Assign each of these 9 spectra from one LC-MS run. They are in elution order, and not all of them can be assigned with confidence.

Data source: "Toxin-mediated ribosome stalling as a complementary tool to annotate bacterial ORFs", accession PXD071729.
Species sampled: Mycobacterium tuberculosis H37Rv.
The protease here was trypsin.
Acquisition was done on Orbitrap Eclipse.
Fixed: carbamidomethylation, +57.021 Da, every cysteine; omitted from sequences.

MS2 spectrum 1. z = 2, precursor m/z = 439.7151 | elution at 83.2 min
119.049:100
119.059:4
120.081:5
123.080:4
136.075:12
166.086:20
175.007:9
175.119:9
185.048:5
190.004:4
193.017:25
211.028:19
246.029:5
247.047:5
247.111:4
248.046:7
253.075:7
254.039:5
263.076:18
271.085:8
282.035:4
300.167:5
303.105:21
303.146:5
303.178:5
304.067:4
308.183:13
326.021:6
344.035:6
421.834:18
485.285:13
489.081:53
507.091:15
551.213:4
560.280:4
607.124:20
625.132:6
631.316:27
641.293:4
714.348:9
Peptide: VM[Oxidation]AQEQR with an M+1 precursor
Match probability: 0.65
Not ruled out: none of these, probability 0.35
Fragment assignments: 631.32 (y5) | 175.12 (y1) | 303.18 (y2) | 560.28 (y4) | 247.11 (b2)

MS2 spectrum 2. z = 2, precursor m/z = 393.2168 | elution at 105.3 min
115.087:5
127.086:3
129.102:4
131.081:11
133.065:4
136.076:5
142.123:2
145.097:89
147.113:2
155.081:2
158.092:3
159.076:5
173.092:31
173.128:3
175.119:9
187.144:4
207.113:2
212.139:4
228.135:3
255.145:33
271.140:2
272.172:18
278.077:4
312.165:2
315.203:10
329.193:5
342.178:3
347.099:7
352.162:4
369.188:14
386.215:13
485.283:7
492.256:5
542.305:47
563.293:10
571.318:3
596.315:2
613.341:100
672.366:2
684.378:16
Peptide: TAAGVNPR
Match probability: 0.99
Modifications: none
Calculated monoisotopic mass: 784.4192 Da
Fragment assignments: 613.34 (y6) | 145.10 (a2) | 542.31 (y5) | 255.15 (y2-NH3) | 173.09 (b2) | 272.17 (y2) | 684.38 (y7) | 369.19 (y3-NH3) | 386.22 (y3) | 175.12 (y1) | 485.28 (y4) | 158.09 (y1-NH3) | 228.14 (int AGV) | 342.18 (int AGVN) | 596.32 (y6-NH3) | 155.08 (b2-H2O) | 271.14 (int GVN)

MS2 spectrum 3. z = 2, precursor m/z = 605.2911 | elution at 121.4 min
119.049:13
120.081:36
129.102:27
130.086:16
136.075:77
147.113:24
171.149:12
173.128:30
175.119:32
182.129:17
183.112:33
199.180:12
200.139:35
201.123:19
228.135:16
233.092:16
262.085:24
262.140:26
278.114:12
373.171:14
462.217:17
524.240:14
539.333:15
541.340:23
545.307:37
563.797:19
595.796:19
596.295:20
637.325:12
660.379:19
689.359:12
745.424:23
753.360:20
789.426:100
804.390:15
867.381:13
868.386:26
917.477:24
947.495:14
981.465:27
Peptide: M[Oxidation]NGTPFPTTAR with an M+1 precursor
Match probability: 0.65
Not ruled out: none of these, probability 0.35
Fragment assignments: 789.43 (y7) | 545.31 (y5) | 120.08 (immonium F) | 175.12 (y1) | 262.09 (b2) | 947.50 (y9)

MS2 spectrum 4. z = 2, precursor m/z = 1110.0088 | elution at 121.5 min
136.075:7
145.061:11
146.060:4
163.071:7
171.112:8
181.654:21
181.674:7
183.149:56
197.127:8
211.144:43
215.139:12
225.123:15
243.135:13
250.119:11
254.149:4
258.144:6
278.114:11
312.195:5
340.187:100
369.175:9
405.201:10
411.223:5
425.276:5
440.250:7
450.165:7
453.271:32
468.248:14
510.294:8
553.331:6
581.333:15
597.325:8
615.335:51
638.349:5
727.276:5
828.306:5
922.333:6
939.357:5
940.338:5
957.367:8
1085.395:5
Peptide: NYDGSW[Trp->Kynurenin]TEYGSLVGAPIELGS
Match probability: 0.40
Not ruled out: none of these, probability 0.60
Fragment assignments: 340.19 (int PIE) | 615.34 (y6) | 453.27 (int PIEL) | 250.12 (a2) | 145.06 (y2-H2O) | 278.11 (b2) | 405.20 (y4) | 510.29 (int PIELG) | 597.33 (y6-H2O) | 957.37 (b8) | 163.07 (y2) | 450.17 (b4) | 136.08 (immonium Y) | 258.14 (y3-H2O) | 411.22 (int APIE) | 940.34 (b8-NH3) | 939.36 (b8-H2O) | 727.28 (b6) | 828.31 (b7)

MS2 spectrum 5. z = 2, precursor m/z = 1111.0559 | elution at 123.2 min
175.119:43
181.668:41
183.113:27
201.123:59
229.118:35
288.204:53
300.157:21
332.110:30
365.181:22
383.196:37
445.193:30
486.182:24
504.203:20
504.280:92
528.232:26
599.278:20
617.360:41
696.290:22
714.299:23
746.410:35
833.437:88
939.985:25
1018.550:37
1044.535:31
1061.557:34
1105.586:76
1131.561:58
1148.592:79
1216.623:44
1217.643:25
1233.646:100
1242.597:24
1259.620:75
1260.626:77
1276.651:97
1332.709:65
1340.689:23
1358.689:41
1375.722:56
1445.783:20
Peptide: EVASNSELVQSSRSEVTELR with an M+1 precursor
Match probability: 0.75
Not ruled out: EVASNSELVQ[Deamidated]SSRSEVTELR, probability 0.10; none of these, probability 0.15
A deamidated peptide is hard to tell from a heavier isotope of the unmodified one.
Fragment assignments under the best match: 833.44 (y7) | 201.12 (a2) | 288.20 (y2) | 175.12 (y1) | 617.36 (y5) | 229.12 (b2) | 746.41 (y6) | 300.16 (b3)

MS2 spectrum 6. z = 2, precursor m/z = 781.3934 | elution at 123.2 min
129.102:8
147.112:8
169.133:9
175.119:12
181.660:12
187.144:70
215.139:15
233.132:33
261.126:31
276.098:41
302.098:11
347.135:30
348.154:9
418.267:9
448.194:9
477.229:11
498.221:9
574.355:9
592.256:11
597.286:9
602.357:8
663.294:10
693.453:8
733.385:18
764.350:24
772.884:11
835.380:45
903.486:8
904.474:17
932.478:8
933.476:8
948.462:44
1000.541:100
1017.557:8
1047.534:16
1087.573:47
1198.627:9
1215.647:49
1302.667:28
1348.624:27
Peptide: W[Dioxidation]GAPTITNDGVSIAK
Match probability: 0.85
Not ruled out: none of these, probability 0.15
Modifications: dioxidation on W1
Calculated monoisotopic mass: 1560.7784 Da
Fragment assignments: 1215.65 (y12) | 276.10 (b2) | 347.14 (b3) | 904.47 (y9) | 772.88 (parent-NH3^2) | 418.27 (y4) | 1198.63 (y12-NH3) | 574.36 (y6) | 129.10 (y1-H2O) | 1017.56 (y10) | 147.11 (y1)

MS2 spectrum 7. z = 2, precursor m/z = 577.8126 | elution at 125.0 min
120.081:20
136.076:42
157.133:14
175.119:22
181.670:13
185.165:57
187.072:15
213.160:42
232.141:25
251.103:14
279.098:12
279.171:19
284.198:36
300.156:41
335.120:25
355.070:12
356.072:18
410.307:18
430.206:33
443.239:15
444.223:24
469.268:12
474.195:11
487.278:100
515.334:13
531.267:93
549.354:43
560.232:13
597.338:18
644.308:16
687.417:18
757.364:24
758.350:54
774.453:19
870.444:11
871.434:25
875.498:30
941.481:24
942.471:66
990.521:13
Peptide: VIAINAEPN[Deamidated]GR
Match probability: 0.95
Modifications: deamidation on N9
Calculated monoisotopic mass: 1153.6091 Da
Fragment assignments: 942.47 (y9) | 185.17 (a2) | 758.35 (y7) | 213.16 (b2) | 284.20 (b3) | 871.43 (y8) | 232.14 (y2) | 444.22 (y4) | 175.12 (y1) | 644.31 (y6)

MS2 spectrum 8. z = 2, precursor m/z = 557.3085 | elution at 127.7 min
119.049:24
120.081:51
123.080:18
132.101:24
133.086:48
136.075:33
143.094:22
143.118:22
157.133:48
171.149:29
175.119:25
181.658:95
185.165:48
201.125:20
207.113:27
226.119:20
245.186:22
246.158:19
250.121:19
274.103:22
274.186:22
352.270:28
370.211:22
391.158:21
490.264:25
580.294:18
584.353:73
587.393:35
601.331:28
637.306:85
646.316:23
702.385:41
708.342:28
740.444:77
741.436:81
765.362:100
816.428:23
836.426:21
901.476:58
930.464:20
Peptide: SDAVGVPQLAR with an M+1 precursor
Match probability: 0.80
Not ruled out: none of these, probability 0.20
Fragment assignments: 740.44 (y7) | 584.35 (y5) | 175.12 (y1) | 274.10 (b3) | 246.16 (y2)

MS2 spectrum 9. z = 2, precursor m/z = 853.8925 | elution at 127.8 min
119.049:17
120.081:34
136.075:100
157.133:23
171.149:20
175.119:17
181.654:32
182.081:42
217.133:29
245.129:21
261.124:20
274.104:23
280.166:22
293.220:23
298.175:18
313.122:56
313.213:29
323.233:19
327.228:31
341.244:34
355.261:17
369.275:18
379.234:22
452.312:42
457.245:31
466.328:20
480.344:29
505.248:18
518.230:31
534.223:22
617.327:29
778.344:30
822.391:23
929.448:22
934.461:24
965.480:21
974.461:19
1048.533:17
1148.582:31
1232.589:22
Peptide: SGEPFPYPVTVGYMY
Match probability: 0.90
Modifications: none
Calculated monoisotopic mass: 1705.7698 Da
Fragment assignments: 136.08 (immonium Y) | 313.12 (y2) | 182.08 (y1) | 120.08 (immonium F) | 518.23 (b5) | 457.25 (int PYPV) | 778.34 (b7) | 617.33 (int PVTVGY) | 274.10 (b3) | 280.17 (int PVT-H2O) | 929.45 (y8) | 974.46 (b9) | 505.25 (int PFPY) | 298.18 (int PVT)